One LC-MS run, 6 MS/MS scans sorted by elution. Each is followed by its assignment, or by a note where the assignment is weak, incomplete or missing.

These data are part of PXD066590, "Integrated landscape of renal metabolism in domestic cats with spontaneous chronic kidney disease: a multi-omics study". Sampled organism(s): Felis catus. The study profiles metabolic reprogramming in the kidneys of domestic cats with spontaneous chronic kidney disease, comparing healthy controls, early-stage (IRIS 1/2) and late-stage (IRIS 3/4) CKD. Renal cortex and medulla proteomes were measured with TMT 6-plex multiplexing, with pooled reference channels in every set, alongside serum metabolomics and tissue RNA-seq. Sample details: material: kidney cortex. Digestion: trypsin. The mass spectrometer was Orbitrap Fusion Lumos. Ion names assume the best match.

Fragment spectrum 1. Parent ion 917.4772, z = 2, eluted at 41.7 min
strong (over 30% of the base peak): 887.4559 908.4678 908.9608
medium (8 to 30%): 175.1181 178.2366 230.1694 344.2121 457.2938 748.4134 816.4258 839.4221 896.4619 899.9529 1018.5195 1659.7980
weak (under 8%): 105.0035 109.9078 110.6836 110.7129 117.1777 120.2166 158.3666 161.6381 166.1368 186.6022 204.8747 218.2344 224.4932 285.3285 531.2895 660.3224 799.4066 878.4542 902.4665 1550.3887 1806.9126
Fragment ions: 175.12 y1 +R; 531.29 y4 +ENI; 660.32 y5 +E; 816.43 y6 +R; 344.21 b1 +(+229.16)-N; 457.29 b2 +L; 748.41 b5 +GFS; 799.41 y6-NH3; 908.47 prec-NH3(2+); 230.17 whole tag
Sequences that fit:
  (+229.16)-NLGFSPGDREENIR isolated at M+1: confident

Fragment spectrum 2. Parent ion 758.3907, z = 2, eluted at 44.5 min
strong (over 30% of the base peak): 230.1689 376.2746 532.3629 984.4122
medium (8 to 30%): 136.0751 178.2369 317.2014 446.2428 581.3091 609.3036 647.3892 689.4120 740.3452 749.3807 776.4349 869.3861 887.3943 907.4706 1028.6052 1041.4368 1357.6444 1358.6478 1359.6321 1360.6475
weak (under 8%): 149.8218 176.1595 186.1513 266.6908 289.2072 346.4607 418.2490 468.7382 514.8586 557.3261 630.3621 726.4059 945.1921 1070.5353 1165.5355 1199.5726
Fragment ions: 376.27 y1 +K(+229.16); 532.36 y3 +GV; 647.39 y4 +N(+0.98); 776.43 y5 +E; 907.47 y6 +M; 1070.54 y7 +Y; 1199.57 y8 +E; 317.20 b1 +(+229.16)-S; 446.24 b2 +E; 609.30 b3 +Y; 740.35 b4 +M; 869.39 b5 +E; 984.41 b6 +N(+0.98); 1041.44 b7 +G; 630.36 y4-NH3; 289.21 a1; 418.25 a2; 581.31 a3; 749.38 prec-H2O(2+); 136.08 Y immonium; 230.17 whole tag
Sequences that fit:
  (+229.16)-SEYMEN(+0.98)GVK(+229.16): confident

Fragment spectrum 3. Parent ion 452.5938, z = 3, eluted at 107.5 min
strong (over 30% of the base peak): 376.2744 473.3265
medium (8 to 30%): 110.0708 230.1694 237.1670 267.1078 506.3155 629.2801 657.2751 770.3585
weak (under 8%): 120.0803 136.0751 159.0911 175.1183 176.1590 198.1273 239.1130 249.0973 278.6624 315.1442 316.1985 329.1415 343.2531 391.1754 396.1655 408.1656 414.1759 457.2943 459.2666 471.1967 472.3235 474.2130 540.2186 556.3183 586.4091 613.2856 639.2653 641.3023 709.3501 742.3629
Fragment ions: 376.27 y1 +K(+229.16); 473.33 y2 +P; 237.17 y2(2+); 586.41 y3 +L; 267.11 b2 +HE; 414.18 b3 +F; 471.20 b4 +G; 657.28 b5 +W; 329.14 b5(2+); 770.36 b6 +L; 249.10 b2-H2O; 396.17 b3-H2O; 639.27 b5-H2O; 239.11 a2; 629.28 a5; 742.36 a6; 391.18 internal FGW; 110.07 H immonium; 120.08 F immonium; 159.09 W immonium; 230.17 whole tag
Sequences that fit:
  HEFGWLLPK(+229.16): confident

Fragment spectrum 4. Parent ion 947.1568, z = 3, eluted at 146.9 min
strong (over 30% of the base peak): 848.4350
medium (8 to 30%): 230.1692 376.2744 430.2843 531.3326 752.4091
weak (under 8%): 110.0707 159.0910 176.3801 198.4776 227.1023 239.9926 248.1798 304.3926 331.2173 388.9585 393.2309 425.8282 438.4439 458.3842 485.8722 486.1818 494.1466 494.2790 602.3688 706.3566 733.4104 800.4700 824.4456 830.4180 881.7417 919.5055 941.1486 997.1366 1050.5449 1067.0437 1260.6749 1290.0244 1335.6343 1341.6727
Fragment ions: 376.27 y1 +K(+229.16); 824.45 y4 +WFD; 1050.54 y6 +PE; 1260.67 y8 +PL; 752.41 y10(2+) +SR; 1067.04 y15(2+); 393.23 b1 +(+229.16)-Y; 494.28 b2 +T; 706.36 b4 +PD; 1335.63 b9; 941.15 prec-NH3(3+); 159.09 W immonium; 230.17 whole tag
Sequences that fit:
  (+229.16)-YTPDWQSLDSRPLPEWFDK(+229.16) isolated at M+1: fairly confident

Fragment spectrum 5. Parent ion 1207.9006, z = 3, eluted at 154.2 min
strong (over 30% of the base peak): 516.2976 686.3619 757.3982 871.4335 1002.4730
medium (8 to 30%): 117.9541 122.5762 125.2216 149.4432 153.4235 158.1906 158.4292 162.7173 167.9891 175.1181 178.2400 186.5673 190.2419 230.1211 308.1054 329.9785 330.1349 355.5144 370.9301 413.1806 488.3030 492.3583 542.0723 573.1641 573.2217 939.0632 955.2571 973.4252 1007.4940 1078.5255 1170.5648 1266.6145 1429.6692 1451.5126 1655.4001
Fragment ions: 175.12 y1 +R; 686.36 y5; 757.40 y6 +A; 1007.49 y8 +SY; 1078.53 y9 +A; 1266.61 y11 +ST; 1429.67 y12 +Y; 516.30 b3 +(+229.16)-QGT; 871.43 b6 +PEE; 1002.47 b7 +M; 1170.56 b9 +PA; 488.30 a3; 308.11 internal C(+57.02)F; 413.18 internal PEW
Sequences that fit:
  (+229.16)-QGTPEEMPATDGTLQC(+57.02)FVYSTASYAPEWVR isolated at M+1: fairly confident

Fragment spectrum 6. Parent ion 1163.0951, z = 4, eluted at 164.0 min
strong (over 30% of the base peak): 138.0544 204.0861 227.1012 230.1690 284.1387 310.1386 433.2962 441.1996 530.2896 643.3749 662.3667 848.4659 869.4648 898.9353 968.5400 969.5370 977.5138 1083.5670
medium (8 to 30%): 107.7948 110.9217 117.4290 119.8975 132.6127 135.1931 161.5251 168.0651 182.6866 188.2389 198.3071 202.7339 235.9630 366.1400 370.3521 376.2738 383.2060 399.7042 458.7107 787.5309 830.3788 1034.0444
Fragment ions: 376.27 y1 +K(+229.16); 433.30 y2 +G; 662.37 y4 +ND; 848.47 y6 +SV; 977.51 y7 +E; 530.29 b2 +(+229.16)-WN; 643.37 b3 +L; 869.46 b5 +PE; 968.54 b6 +V; 1083.57 b7 +D; 227.10 internal PE; 284.14 internal PW; 383.21 internal PWV; 441.20 internal PEVD; 230.17 whole tag; 969.54 b6 M+1
Sequences that fit:
  (+229.16)-WNLPEVDPETMQTSEPWVFAGGDIVGVANTTVESVNDGK(+229.16) isolated at M+2: leaning
  (+229.16)-WNLPEVDPETMQTSEPWVFAGGDIVGVAN(+0.98)TTVESVNDGK(+229.16) isolated at M+1: doubtful